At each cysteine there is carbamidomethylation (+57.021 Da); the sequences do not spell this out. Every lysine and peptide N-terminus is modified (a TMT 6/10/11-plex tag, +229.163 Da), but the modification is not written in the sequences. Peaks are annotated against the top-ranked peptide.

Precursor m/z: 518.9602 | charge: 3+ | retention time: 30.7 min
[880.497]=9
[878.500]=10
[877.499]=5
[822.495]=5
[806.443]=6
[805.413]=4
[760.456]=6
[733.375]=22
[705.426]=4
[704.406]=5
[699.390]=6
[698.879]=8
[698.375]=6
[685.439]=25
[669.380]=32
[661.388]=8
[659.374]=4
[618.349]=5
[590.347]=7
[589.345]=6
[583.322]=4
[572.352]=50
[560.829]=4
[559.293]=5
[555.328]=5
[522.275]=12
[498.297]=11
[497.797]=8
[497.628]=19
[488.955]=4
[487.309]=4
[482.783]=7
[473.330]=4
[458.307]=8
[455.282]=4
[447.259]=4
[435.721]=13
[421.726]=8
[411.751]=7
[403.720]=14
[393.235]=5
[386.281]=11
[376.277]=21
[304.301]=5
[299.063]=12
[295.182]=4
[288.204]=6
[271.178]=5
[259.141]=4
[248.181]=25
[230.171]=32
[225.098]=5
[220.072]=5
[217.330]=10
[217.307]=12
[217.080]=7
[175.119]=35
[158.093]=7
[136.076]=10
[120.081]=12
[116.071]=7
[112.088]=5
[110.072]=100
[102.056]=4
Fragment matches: y1 +R at 175.119; y2 +L at 288.204; y4 +AV at 458.307; y5 +N at 572.352; y6 +I at 685.439; y7 +H at 822.495; y7++ at 411.751; b4 at 618.349; b5 +D at 733.375; b6++ +H at 435.721; y1-NH3 at 158.093; y2-NH3 at 271.178; y5-NH3 at 555.328; b3-CH4SO at 455.282; b5-CH4SO at 669.380; precursor-CH4SO+++ at 497.628; immonium H at 110.072; immonium R-NH3 at 112.088; cleaved tag at 230.171
Proposed sequence: M[Oxidation]AAVDHINAVLR [very strong]
Mods: oxidation on M1 | Elemental formula: C64[13C]4H116N19[15N]O19S | Mass error: +2.4 ppm | Matched intensity: 53%

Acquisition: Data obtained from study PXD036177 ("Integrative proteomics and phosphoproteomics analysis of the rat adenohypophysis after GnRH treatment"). Biological source: Rattus norvegicus. Conditions of this sample: material: adenohypophysis; multiplexed conditions: negative control and GnRH (gonadorelin) treated. The protease here was trypsin. Spectra from Q Exactive HF, fragmentation method HCD.